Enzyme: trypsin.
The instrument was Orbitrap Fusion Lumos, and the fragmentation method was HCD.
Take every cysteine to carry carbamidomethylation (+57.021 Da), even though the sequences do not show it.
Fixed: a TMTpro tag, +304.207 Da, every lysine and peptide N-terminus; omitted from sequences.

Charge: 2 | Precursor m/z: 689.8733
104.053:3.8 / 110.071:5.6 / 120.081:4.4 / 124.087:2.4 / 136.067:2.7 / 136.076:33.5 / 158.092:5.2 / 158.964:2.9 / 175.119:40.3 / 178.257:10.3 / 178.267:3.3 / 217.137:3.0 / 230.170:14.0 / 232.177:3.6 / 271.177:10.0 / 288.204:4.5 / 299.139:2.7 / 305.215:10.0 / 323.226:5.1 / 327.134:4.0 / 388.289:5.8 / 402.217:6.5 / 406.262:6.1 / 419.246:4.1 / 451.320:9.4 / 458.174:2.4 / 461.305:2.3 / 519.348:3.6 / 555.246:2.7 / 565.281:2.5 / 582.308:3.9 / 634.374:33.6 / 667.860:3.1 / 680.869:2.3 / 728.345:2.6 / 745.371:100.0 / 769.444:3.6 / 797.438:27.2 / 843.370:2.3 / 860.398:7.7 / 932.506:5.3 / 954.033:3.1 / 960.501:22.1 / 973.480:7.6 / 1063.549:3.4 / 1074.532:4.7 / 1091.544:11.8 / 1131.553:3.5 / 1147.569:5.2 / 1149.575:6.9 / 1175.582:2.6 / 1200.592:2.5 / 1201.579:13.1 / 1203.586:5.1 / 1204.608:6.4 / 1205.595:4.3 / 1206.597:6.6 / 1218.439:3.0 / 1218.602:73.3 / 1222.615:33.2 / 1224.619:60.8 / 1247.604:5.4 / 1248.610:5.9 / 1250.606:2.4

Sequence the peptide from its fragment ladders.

Taking the precursor at m/z 689.8733 with its charge of 2+, we get a neutral mass of 1377.732 Da.

y ladder from the C-terminus, baseline water + proton = 19.018:
y1 175.119: +156.101 = R
y2 288.204: +113.085 = L/I
y3 419.246: +131.042 = M
y4 582.308: +163.062 = Y
y5 745.371: +163.063 = Y
y6 860.398: +115.027 = D
y7 973.480: +113.082 = L/I
From the end of the y ladder to the whole peptide (MH+): 405.26 = T with the terminal +304.21

Stepping through the b ions from the N-terminus, beginning from a proton (1.007):
b1 406.262: +405.255 = T with the terminal +304.21
b2 519.348: +113.086 = L/I
b3 634.374: +115.026 = D
b4 797.438: +163.064 = Y
b5 960.501: +163.063 = Y
b6 1091.544: +131.043 = M
From the end of the b ladder to the whole peptide (MH+, less water): 269.18 = a gap that fits L/I + R (order open)

The peptide comes out as TLDYYMLR, calculated mass 1377.729 Da. Note that the steps do not separate L from I.

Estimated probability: 99%
Peak annotations: 104.053 = Imm-M, 136.076 = Imm-Y, 158.092 = y1-NH3, 175.119 = y1, 271.177 = y2-NH3, 288.204 = y2, 299.139 = int(YY-CO), 305.215 = cleaved tag, 327.134 = int(YY), 402.217 = y3-NH3, 406.262 = b1, 419.246 = y3, 458.174 = int(YYM), 519.348 = b2, 555.246 = int(LDYY), 565.281 = y4-NH3, 582.308 = y4, 634.374 = b3, 680.869 = precursor-H2O++, 728.345 = y5-NH3, 745.371 = y5, 769.444 = a4, 797.438 = b4, 843.370 = y6-NH3, 860.398 = y6, 932.506 = a5, 960.501 = b5, 973.480 = y7, 1063.549 = a6, 1091.544 = b6